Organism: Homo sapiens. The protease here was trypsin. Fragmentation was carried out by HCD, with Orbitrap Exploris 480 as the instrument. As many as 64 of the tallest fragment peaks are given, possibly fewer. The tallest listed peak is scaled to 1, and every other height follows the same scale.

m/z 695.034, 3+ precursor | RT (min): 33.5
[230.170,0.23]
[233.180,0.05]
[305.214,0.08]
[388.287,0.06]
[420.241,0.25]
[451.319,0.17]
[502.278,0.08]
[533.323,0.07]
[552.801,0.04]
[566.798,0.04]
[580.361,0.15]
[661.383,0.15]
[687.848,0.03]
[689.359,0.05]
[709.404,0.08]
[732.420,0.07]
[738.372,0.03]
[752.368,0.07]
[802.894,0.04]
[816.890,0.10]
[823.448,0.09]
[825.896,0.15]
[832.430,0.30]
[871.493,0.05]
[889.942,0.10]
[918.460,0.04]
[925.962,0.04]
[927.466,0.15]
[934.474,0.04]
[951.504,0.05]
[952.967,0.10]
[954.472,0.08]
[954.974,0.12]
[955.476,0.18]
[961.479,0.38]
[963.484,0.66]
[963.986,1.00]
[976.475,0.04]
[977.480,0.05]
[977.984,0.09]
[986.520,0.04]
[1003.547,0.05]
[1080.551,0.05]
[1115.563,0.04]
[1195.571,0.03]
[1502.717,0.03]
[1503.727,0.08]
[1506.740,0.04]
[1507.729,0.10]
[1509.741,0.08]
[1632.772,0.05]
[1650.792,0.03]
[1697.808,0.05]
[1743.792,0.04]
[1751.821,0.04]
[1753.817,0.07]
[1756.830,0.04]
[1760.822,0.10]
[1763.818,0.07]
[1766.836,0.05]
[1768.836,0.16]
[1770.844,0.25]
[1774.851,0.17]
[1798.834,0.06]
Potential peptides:
- (+304.21)-DLQARDEQNEEK(+304.21) (confidence 0.99)
PTMs: a TMTpro tag on the N-terminus and a TMTpro tag on K12; Chemical formula: C74[13C]14H145N21[15N]4O32; Monoisotopic mass: 2082.0839 Da; Explained intensity: 31%; Cleavages seen: 11 of 11; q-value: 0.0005; Precursor neutral mass: 2082.080 Da; Residues whose order the peaks leave open: none
Fragment annotation: [(305.21, "whole tag"), (420.24, "b1"), (451.32, "y1"), (502.28, "b6^2"), (533.32, "b2"), (566.80, "b7^2"), (580.36, "y2"), (661.38, "b3"), (687.85, "b9^2"), (689.36, "p-NH3^3"), (709.40, "y3"), (732.42, "b4"), (752.37, "b10^2"), (816.89, "b11^2"), (823.45, "y4"), (832.43, "y11^2"), (871.49, "b5-NH3"), (934.47, "y5-NH3"), (951.50, "y5"), (986.52, "b6-NH3"), (1003.55, "b6"), (1080.55, "y6"), (1115.56, "b7-NH3"), (1195.57, "y7"), (1503.73, "b10"), (1632.77, "b11")]